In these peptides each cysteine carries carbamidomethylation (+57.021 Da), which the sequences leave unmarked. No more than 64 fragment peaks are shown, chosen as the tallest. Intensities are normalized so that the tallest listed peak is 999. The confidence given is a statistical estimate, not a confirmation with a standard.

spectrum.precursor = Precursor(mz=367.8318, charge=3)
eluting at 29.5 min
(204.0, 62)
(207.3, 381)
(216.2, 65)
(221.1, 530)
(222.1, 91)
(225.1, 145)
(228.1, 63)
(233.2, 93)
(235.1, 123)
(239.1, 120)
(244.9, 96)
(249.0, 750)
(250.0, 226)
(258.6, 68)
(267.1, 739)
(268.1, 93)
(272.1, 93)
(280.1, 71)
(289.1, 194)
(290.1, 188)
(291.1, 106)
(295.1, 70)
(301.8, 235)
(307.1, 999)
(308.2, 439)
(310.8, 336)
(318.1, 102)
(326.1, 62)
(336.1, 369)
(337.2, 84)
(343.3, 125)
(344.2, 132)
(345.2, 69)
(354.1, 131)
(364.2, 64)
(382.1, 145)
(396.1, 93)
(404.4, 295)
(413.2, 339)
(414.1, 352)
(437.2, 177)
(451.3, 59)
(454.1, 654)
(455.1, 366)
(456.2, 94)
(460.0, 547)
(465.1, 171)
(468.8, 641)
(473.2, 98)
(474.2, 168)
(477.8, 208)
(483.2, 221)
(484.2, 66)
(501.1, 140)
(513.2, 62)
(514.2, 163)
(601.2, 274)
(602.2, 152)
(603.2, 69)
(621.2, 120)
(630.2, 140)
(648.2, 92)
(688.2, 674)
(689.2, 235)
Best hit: FEHSFFCK 99%
Modified residues: only the fixed ones
Molecular formula: C52H68N12O13S
Theoretical neutral mass: 1100.4750 Da
Backbone bonds with an ion: 6 of 7
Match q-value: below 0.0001
Protein's organism: Bacillus subtilis
Measured neutral mass: 1100.474 Da
What each peak is:
(204.0, 62) [unknown]
(207.3, 381) [unknown]
(216.2, 65) [unknown]
(221.1, 530) [unknown]
(222.1, 91) [unknown]
(225.1, 145) [unknown]
(228.1, 63) [unknown]
(233.2, 93) [unknown]
(235.1, 123) [unknown]
(239.1, 120) [unknown]
(244.9, 96) [unknown]
(249.0, 750) [a2]
(250.0, 226) [unknown]
(258.6, 68) [unknown]
(267.1, 739) [unknown]
(268.1, 93) [unknown]
(272.1, 93) [unknown]
(280.1, 71) [unknown]
(289.1, 194) [unknown]
(290.1, 188) [unknown]
(291.1, 106) [unknown]
(295.1, 70) [unknown]
(301.8, 235) [unknown]
(307.1, 999) [y2]
(308.2, 439) [unknown]
(310.8, 336) [unknown]
(318.1, 102) [unknown]
(326.1, 62) [unknown]
(336.1, 369) [unknown]
(337.2, 84) [unknown]
(343.3, 125) [unknown]
(344.2, 132) [unknown]
(345.2, 69) [unknown]
(354.1, 131) [unknown]
(364.2, 64) [unknown]
(382.1, 145) [unknown]
(396.1, 93) [b3-H2O]
(404.4, 295) [unknown]
(413.2, 339) [y6 2+]
(414.1, 352) [b3]
(437.2, 177) [unknown]
(451.3, 59) [unknown]
(454.1, 654) [y3]
(455.1, 366) [unknown]
(456.2, 94) [unknown]
(460.0, 547) [unknown]
(465.1, 171) [unknown]
(468.8, 641) [unknown]
(473.2, 98) [unknown]
(474.2, 168) [unknown]
(477.8, 208) [y7 2+]
(483.2, 221) [unknown]
(484.2, 66) [unknown]
(501.1, 140) [b4]
(513.2, 62) [unknown]
(514.2, 163) [unknown]
(601.2, 274) [y4]
(602.2, 152) [unknown]
(603.2, 69) [unknown]
(621.2, 120) [unknown]
(630.2, 140) [b5-H2O]
(648.2, 92) [b5]
(688.2, 674) [y5]
(689.2, 235) [y5 isotope]

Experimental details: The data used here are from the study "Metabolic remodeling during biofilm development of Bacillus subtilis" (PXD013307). The biological material was derived from Bacillus subtilis subsp. subtilis NCIB 3610 = ATCC 6051 = DSM 10. Experimental condition: strain: NCIB 3610; material: pellicle biofilm cells; time: 32 h. Digestion was done with trypsin. MS/MS fragmentation: HCD. Fragment tolerance: 0.5 m/z.